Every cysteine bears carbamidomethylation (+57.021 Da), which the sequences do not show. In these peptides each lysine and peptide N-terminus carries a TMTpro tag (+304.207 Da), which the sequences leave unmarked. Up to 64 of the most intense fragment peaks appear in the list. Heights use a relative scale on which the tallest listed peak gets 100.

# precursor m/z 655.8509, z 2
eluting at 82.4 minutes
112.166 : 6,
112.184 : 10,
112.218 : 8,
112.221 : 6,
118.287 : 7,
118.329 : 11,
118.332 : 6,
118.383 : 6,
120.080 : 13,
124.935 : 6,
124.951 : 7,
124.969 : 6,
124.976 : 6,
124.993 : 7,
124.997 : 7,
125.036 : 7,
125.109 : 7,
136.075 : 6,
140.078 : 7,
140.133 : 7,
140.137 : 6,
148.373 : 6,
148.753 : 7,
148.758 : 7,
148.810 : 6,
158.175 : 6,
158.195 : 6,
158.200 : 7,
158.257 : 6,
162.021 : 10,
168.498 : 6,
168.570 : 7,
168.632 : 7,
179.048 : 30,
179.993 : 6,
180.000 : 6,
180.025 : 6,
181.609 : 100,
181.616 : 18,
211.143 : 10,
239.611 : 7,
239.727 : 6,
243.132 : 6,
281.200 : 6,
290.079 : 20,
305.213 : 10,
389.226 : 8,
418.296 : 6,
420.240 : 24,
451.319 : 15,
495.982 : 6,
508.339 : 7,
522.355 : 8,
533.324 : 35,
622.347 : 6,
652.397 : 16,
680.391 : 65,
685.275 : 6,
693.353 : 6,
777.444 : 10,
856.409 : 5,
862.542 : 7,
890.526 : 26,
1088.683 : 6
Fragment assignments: y1 +C at 179.048, b1 +D at 420.240, b2 +L at 533.324, b3 +F at 680.391, b4 +P at 777.444, b5 +L at 890.526, y2-H2O at 290.079, a3 at 652.397, Imm-F at 120.080, tag ion at 305.213
Hits: {"DLFPLLEC": "very high, 99%"}
Calculated mass: 1309.6913 Da
Precursor mass error: -3.1 ppm
Share of listed intensity explained: 34%
Cleavages seen: 6 of 7
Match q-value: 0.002

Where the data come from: Organism: Homo sapiens. Sample details: material: Merkel cell carcinoma cells. Proteins were digested with trypsin. MS instrument: Orbitrap Eclipse | fragmentation: HCD.